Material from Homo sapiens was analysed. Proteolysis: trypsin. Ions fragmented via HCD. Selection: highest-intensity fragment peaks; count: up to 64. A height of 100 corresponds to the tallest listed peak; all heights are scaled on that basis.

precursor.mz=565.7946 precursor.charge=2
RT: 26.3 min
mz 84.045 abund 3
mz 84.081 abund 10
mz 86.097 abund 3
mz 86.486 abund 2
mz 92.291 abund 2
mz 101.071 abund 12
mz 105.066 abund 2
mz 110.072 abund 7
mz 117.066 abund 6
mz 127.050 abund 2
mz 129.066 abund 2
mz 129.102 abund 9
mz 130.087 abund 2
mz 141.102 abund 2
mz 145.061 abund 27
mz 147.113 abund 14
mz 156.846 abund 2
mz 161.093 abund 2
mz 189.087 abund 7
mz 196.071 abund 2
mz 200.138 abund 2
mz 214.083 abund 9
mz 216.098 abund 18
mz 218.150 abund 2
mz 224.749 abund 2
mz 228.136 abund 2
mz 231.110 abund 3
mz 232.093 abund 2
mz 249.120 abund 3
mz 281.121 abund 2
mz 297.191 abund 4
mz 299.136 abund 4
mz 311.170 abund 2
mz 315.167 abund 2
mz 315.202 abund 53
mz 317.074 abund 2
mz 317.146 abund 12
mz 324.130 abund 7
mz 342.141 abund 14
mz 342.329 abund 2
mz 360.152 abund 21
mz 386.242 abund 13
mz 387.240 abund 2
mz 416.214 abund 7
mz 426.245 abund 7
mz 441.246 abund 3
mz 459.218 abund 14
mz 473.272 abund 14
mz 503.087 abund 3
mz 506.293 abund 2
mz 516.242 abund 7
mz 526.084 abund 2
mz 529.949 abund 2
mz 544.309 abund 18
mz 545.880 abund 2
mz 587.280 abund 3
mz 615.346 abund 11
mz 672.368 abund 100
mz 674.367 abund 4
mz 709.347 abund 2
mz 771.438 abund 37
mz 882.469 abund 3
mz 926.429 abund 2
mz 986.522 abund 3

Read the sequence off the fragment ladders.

Since the precursor at m/z 565.7946 has charge 2+, its neutral mass is 1129.575 Da.

The y series goes from the C-terminus, and its starting value is water plus a proton (19.018):
y1 147.113: +128.095 = K
y2 218.150: +71.037 = A
y3 315.202: +97.052 = P
y4 386.242: +71.040 = A
y5 473.272: +87.030 = S
y6 544.309: +71.037 = A
y7 615.346: +71.037 = A
y8 672.368: +57.022 = G
y9 771.438: +99.070 = V
y11 986.522: +215.084 = a gap that could be N + T, or Q + S
Last y ion to whole peptide (MH+): 144.06 = a gap that could be G + S

b ladder (N-terminus first), start = proton (1.007):
b ion 145.061: +144.054 = a gap that could be G + S
b ion 232.093: +87.032 = S
b ion 360.152: +128.059 = Q
b ion 459.218: +99.066 = V
b ion 516.242: +57.024 = G
b ion 587.280: +71.038 = A

Result: [144.054 Da]SQVGAASAPAK, incomplete where a mass is shown.

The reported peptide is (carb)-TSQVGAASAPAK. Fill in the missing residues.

(carb)-T weighs 144.053, for the gap of 144.054.
Whole peptide: calculated 1129.573 Da, measured 1129.575.

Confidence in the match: 0.99
Fragment annotation: 84.05 [Imm-Q-NH3], 84.08 [Imm-K-NH3], 101.07 [Imm-Q], 117.07 [a(1)+], 129.07 [internal GA], 129.10 [y(1)-H2O+], 130.09 [y(1)-NH3+], 145.06 [b(1)+], 147.11 [y(1)+], 200.14 [y(2)-H2O+], 214.08 [b(2)-H2O+], 216.10 [internal SQ], 218.15 [y(2)+], 228.14 [internal QV], 232.09 [b(2)+], 297.19 [y(3)-H2O+], 315.17 [internal SQV], 315.20 [y(3)+], 342.14 [b(3)-H2O+], 360.15 [b(3)+], 386.24 [y(4)+], 441.25 [y(10)-H2O++], 459.22 [b(4)+], 473.27 [y(5)+], 516.24 [b(5)+], 544.31 [y(6)+], 587.28 [b(6)+], 615.35 [y(7)+], 672.37 [y(8)+], 771.44 [y(9)+], 882.47 [y(10)-NH3+], 986.52 [y(11)+]